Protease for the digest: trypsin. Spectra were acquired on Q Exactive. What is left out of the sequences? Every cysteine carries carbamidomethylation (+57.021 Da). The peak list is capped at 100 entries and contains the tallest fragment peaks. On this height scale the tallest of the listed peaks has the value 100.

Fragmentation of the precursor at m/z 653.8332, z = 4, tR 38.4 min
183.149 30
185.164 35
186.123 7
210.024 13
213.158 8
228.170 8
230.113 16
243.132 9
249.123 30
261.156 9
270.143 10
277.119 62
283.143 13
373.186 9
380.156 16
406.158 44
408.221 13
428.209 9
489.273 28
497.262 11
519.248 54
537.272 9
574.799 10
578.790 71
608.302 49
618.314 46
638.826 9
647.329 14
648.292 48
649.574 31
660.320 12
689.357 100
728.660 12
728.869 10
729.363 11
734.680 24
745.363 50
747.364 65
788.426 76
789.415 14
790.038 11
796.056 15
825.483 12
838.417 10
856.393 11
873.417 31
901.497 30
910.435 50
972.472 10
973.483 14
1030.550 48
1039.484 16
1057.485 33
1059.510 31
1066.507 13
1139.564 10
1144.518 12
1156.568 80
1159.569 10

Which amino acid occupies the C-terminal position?
The residue is lysine (K).

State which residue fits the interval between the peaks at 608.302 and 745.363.
The peaks are 137.061 apart, matching histidine (H) with residue mass 137.059.

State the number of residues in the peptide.
Length: 24 residues.

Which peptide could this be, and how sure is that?
KVAIWGNHSATQYPSVQHAEFGGK - firm

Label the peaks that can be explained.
[(186.123, "y2-H2O"), (228.170, "b2"), (249.123, "y7+++"), (261.156, "y3"), (373.186, "y7++"), (408.221, "y4"), (428.209, "y8-H2O++"), (497.262, "b9++"), (519.248, "y5-H2O"), (537.272, "y5"), (574.799, "b11-NH3++"), (578.790, "y11++"), (608.302, "y6"), (638.826, "b12-NH3++"), (647.329, "b12++"), (649.574, "p-NH3++++"), (660.320, "y12++"), (728.869, "b13++"), (745.363, "y7"), (856.393, "y8-NH3"), (873.417, "y8"), (972.472, "y9"), (1059.510, "y10"), (1139.564, "y11-NH3"), (1156.568, "y11")]

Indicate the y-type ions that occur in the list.
y3, y4, y5, y6, y7, y8, y9, y10, y11 and y12.

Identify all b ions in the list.
b2, b9, b12 and b13.

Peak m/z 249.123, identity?
It is y7+++ at m/z 249.123: the last 7 residues (HAEFGGK), charge 3+.